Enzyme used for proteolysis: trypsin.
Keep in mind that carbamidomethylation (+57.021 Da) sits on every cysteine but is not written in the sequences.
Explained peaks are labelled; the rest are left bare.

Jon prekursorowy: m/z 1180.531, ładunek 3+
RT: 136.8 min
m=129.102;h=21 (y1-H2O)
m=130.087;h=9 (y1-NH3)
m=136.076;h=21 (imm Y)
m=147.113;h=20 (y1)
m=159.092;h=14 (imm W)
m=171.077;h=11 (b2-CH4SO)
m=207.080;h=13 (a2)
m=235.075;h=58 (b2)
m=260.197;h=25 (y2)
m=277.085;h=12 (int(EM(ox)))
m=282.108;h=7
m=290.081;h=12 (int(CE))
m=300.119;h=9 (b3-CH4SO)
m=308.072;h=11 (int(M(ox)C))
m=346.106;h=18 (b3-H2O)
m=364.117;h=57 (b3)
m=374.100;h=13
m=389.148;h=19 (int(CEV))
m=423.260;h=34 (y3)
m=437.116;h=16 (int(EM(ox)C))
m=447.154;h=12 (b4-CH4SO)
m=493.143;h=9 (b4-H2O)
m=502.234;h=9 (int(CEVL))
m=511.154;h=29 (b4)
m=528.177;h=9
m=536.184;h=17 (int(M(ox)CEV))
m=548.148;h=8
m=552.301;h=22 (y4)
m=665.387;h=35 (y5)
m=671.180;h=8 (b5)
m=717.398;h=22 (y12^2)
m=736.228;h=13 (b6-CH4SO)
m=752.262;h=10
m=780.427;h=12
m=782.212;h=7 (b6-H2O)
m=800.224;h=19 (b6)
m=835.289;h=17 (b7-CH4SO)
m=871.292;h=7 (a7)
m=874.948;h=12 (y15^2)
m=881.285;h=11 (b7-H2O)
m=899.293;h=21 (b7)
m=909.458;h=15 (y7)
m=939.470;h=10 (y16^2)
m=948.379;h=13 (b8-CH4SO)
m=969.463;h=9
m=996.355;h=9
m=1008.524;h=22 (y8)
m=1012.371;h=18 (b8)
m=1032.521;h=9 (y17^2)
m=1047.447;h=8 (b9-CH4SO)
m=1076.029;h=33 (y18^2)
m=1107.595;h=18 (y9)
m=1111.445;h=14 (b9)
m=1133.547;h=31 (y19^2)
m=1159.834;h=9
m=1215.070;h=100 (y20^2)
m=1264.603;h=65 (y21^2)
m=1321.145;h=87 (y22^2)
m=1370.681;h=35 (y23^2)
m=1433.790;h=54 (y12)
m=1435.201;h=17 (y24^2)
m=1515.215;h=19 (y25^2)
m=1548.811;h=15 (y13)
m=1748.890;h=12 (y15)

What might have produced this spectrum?
#1 M(ox)SEM(ox)CEVLVYDSWEAEDPTKVVEDIEYLK [99%]

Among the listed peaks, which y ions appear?
y1, y2, y3, y4, y5, y7, y8, y9, y12, y13, y15, y16, y17, y18, y19, y20, y21, y22, y23, y24 and y25.

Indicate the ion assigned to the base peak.
At m/z 1215.070 the ion is y20^2, which denotes the last 20 residues (YDSWEAEDPTKVVEDIEYLK), charge 2+.

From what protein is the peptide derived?
NADH dehydrogenase [ubiquinone] 1 alpha subcomplex subunit 10, mitochondrial (Ndufa10, Q99LC3), residues 249 to 277.

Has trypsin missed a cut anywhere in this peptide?
1 found, after K20.